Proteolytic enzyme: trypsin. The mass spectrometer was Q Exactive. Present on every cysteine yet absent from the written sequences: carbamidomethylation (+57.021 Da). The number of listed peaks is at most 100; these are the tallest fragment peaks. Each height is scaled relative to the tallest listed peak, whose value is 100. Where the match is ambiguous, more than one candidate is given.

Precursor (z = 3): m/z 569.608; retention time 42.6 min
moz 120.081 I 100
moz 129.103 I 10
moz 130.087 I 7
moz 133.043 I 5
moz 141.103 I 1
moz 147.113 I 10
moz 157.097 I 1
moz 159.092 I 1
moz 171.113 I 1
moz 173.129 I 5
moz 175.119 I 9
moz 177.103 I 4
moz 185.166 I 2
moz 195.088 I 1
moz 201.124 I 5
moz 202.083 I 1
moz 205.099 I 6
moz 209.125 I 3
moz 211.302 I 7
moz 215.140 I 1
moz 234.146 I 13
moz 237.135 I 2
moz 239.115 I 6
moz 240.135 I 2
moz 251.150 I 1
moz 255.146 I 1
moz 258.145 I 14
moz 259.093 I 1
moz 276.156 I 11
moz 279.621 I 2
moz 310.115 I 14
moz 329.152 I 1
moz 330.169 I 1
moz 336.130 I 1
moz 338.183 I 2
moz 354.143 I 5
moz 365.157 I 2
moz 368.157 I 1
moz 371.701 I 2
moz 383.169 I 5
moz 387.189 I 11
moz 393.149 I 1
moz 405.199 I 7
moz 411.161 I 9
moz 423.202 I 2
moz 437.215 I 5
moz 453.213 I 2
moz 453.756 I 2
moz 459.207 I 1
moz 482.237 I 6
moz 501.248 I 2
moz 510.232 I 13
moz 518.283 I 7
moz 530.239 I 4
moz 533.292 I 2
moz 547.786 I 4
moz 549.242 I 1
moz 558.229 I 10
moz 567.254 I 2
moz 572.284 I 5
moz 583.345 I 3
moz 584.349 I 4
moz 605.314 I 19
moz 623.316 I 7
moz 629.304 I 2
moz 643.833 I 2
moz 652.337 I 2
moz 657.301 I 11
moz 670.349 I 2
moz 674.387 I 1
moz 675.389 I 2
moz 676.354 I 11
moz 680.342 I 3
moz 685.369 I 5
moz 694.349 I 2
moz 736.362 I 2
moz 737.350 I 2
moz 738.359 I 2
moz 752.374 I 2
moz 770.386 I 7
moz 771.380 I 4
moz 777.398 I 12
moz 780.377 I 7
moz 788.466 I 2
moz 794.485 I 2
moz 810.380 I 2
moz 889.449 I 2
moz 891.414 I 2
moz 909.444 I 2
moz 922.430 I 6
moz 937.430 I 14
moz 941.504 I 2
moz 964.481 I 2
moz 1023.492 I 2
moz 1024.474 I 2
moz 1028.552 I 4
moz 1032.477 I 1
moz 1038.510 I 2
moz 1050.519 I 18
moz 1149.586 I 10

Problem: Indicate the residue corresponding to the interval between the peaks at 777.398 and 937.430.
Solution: The spacing of 160.032 matches cysteine (C) with carbamidomethylation, whose residue mass is 160.031.

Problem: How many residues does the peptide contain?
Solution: Residue count: 15.

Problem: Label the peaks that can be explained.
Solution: 120.081 [immonium F], 129.103 [y1-H2O], 130.087 [y1-NH3], 133.043 [immonium C(cam)], 147.113 [y1], 173.129 [internal-SL-CO], 177.103 [a2], 201.124 [internal-SL], 205.099 [b2], 237.135 [internal-HV], 239.115 [internal-TH], 258.145 [y2-H2O], 259.093 [internal-EE], 276.156 [y2], 279.621 [b5²⁺], 329.152 [b6²⁺], 330.169 [y6-NH3²⁺], 336.130 [internal-DTH-H2O], 338.183 [internal-THV], 354.143 [internal-DTH], 387.189 [y3-H2O], 405.199 [y3], 411.161 [internal-GDTH], 453.213 [internal-DTHV], 459.207 [internal-SLEE], 501.248 [y4-NH3], 518.283 [y4], 530.239 [a5], 558.229 [b5], 605.314 [y5], 629.304 [a6], 643.833 [y11²⁺], 657.301 [b6], 676.354 [y6], 694.349 [y12²⁺], 752.374 [b7-H2O], 770.386 [b7], 771.380 [y14-H2O²⁺], 777.398 [y7], 780.377 [y14²⁺], 937.430 [y8], 1050.519 [y9], 1149.586 [y10]

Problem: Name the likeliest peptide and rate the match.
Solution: FGDTHVLCTASLEEK
Estimated probability: 99%
Looks chimeric with: DGHLSGISTGIHALDSK (3+), giving 234.146 [y2], 310.115 [b3], 423.202 [b4], 510.232 [b5], 533.292 [y5], 567.254 [b6], 670.349 [y6], 680.342 [b7], 941.504 [y9]